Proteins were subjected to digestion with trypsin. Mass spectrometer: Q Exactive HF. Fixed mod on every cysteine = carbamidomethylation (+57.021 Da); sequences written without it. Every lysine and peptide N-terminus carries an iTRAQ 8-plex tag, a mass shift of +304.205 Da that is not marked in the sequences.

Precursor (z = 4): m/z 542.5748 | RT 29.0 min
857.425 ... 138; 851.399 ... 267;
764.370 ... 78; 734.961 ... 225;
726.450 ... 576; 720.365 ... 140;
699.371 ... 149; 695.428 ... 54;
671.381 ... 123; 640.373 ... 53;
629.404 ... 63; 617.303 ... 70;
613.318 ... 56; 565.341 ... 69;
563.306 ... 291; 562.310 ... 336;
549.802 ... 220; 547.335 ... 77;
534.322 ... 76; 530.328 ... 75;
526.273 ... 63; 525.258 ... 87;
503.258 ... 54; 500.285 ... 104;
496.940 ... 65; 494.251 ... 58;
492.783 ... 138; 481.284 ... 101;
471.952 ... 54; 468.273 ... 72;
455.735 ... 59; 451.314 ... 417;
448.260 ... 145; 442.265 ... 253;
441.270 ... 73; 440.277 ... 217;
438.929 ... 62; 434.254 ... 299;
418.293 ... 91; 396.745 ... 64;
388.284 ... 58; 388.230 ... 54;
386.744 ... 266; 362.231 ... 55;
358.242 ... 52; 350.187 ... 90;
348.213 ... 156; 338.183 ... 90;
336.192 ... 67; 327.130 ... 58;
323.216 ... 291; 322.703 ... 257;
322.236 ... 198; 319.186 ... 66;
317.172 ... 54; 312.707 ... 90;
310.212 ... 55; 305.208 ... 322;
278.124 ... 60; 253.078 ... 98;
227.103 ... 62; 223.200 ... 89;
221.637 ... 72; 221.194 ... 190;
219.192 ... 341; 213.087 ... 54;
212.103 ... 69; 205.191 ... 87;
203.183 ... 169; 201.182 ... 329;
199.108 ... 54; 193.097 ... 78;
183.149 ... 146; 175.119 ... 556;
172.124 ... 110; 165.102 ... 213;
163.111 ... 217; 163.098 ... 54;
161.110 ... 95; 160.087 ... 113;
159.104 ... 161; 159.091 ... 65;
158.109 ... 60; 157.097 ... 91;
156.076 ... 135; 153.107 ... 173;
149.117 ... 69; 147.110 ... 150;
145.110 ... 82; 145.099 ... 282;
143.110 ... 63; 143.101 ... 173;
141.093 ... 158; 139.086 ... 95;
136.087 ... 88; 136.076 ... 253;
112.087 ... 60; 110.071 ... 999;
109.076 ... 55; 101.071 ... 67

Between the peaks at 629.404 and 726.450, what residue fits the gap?
The separation is 97.046, consistent with proline (P) at residue mass 97.053.

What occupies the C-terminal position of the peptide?
That is arginine (R).

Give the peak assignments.
101.071 [immonium Q], 110.071 [immonium H], 112.087 [immonium R-NH3], 175.119 [y1], 310.212 [PVI internal], 350.187 [b3²⁺], 434.254 [b1], 448.260 [b6³⁺], 455.735 [b5²⁺], 481.284 [b7³⁺], 530.328 [y4], 534.322 [a2], 562.310 [b2], 629.404 [y5], 671.381 [a3], 699.371 [b3], 726.450 [y6], 734.961 [y10²⁺]

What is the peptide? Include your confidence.
EQHPNKVPVIIER, probability 0.99